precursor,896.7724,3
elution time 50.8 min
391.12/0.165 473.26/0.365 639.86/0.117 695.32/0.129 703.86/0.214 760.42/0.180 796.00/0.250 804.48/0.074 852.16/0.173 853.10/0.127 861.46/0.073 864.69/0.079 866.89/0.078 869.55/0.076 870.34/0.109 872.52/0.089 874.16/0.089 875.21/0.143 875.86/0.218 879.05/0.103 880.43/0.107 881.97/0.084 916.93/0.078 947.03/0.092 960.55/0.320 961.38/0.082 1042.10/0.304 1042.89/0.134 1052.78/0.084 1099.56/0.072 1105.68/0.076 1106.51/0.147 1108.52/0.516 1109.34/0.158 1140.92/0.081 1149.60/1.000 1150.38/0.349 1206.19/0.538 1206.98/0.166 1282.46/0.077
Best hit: NYISQYSEIAIQM(ox)MMHMQPK(tmt), 30% or NYISQYSEIAIQMMM(ox)HMQPK(tmt), 30% or NYISQYSEIAIQMM(ox)MHMQPK(tmt), 30% or NYISQYSEIAIQMMMHM(ox)QPK(tmt), 5%
Localization is not certain.
Source protein: Prosaposin (PSAP, P07602)
Species: Homo sapiens
Measured neutral mass: 2687.295 Da
Fragment assignments (top candidate): 473.26 y2; 869.55 y5; 639.86 y8^2+; 703.86 y9^2+; 760.42 y10^2+; 796.00 y11^2+; 916.93 y13^2+; 960.55 y14^2+; 1042.10 y15^2+; 695.32 y15^3+; 1106.51 y16^2+; 1149.60 y17^2+; 1206.19 y18^2+; 804.48 y18^3+; 391.12 b3; 1282.46 b11; 1108.52 b18^2+; 1099.56 b18-H2O^2+

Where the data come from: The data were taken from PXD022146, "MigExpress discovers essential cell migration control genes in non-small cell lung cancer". Organism of origin: Homo sapiens. Sample conditions: material: cultured cells (cell lysate); medium: RPMI with 10% FBS. Proteins were proteolysed with trypsin. Measured on Orbitrap Fusion Lumos (CID). Fragments were measured at unit resolution, so match them within 0.5 m/z.